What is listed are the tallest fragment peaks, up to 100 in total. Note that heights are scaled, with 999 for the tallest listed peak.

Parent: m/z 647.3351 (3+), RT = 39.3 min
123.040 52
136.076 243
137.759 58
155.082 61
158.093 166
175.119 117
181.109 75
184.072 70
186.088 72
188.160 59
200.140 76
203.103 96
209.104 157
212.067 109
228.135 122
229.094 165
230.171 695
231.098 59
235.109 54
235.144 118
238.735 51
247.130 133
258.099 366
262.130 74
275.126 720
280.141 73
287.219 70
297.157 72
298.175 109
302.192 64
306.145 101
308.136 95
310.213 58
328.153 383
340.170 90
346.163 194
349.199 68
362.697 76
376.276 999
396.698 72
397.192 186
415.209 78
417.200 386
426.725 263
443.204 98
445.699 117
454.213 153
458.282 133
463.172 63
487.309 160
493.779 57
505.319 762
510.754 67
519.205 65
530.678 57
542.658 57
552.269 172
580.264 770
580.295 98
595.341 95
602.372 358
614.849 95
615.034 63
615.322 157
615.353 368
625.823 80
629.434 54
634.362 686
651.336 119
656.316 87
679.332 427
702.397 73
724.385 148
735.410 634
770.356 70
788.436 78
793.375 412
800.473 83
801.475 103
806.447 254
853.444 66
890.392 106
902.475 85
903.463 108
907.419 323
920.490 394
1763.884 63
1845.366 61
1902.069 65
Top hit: HHAAYVNNLNATEEK[TMT6plex]
Confidence in the match: 99%
Also possible: none found
Modifications: a TMT 6/10/11-plex tag on K15 | Monoisotopic mass: 1938.9751 Da | Cleavages seen: 13 of 14 | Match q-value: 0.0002 | Observed mass: 1938.983 Da
Assignments: 136.076: immonium Y; 158.093: internal NA-CO; 186.088: internal NA; 200.140: internal NL-CO; 203.103: internal TE-CO; 209.104: b4++; 228.135: internal NL; 229.094: internal NN; 230.171: cleaved tag; 231.098: internal TE; 235.109: internal AY; 247.130: a2+; 275.126: b2+; 280.141: internal HAA; 306.145: internal AAY; 328.153: b3-H2O+; 340.170: b6++; 346.163: b3+; 376.276: y1+; 397.192: b7++; 417.200: b4+; 443.204: internal HAAY; 445.699: b8-NH3++; 454.213: b8++; 487.309: y2-H2O+; 505.319: y2+; 510.754: b9++; 552.269: a5+; 580.264: b5+; 634.362: y3+; 651.336: a6+; 679.332: b6+; 735.410: y4+; 788.436: y5-H2O+; 793.375: b7+; 806.447: y5+; 890.392: b8-NH3+; 902.475: y6-H2O+; 903.463: y6-NH3+; 907.419: b8+; 920.490: y6+

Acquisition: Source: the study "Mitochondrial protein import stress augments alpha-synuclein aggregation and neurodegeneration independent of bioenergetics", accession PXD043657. The sample was sourced from Mus musculus. Conditions of this sample: material: spinal cord, Triton X-100 insoluble fraction; extract: 0.5% Triton X-100 insoluble fraction. Enzymatic digestion was performed using trypsin. The instrument was Orbitrap Fusion Lumos.